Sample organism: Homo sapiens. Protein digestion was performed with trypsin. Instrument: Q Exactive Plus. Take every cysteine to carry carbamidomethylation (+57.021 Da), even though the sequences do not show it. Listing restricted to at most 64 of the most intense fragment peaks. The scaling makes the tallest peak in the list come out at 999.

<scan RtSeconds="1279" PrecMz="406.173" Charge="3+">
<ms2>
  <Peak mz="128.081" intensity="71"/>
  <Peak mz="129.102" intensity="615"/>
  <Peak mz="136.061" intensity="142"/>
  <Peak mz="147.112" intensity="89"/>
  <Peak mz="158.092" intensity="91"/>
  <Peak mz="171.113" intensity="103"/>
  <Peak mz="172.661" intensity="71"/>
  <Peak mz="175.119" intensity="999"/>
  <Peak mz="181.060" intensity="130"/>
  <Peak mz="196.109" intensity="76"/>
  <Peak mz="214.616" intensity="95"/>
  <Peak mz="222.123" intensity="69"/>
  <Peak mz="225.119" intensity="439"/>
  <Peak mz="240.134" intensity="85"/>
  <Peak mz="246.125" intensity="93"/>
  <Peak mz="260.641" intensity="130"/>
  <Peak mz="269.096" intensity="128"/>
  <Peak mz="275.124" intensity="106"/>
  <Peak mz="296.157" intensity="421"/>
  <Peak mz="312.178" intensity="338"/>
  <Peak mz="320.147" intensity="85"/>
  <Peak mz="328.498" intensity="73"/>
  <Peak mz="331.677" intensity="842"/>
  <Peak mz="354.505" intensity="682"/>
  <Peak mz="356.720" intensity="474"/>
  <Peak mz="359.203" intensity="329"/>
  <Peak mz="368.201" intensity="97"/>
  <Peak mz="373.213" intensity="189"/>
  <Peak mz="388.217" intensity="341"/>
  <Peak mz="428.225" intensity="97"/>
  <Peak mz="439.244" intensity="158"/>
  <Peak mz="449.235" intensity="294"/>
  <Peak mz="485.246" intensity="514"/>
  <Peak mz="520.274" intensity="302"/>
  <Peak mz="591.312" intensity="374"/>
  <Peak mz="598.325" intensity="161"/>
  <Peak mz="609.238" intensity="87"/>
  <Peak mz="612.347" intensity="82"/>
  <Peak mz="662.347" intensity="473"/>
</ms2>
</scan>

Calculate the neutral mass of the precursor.
1215.497 Da [(m/z − 1.00728) × 3].

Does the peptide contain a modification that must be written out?
Yes, namely phosphorylation on S3.

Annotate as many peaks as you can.
175.119 = y1 +R, 312.178 = y2 +H, 449.235 = y3 +H, 225.119 = y3 2+, 520.274 = y4 +A, 260.641 = y4 2+, 591.312 = y5 +A, 296.157 = y5 2+, 662.347 = y6 +A, 331.677 = y6 2+, 388.217 = y7 2+ +L, 158.092 = y1-NH3, 275.124 = internal HH

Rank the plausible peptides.
GGS[Phospho]CLAAAHHR
Posterior probability: 99%

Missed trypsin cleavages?
Zero missed sites.